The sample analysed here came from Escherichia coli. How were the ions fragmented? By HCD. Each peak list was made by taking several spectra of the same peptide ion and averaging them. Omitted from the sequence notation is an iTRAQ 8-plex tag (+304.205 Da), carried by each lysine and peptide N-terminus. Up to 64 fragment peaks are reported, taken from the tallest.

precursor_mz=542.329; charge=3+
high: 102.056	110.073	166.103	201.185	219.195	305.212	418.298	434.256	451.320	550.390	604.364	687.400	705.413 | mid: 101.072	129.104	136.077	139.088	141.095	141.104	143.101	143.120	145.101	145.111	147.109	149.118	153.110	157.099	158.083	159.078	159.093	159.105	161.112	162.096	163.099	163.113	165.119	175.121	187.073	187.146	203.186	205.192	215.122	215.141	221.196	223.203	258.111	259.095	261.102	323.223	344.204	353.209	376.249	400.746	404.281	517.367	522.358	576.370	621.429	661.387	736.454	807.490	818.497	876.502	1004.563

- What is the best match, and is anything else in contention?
  EGITIADAVK
Est. probability: 99%
Could also be: none

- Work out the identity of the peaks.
  y1 +K 451.320
y2 +V 550.390
y3 +A 621.429
y4 +D 736.454
y5 +A 807.490
b1 +E 434.256
b3 +GI 604.364
b4 +T 705.413
b5 +I 818.497
b7 +AD 1004.563
b4-H2O 687.400
a3 576.370
int(ADA) 258.111
Imm-E 102.056
intact tag 305.212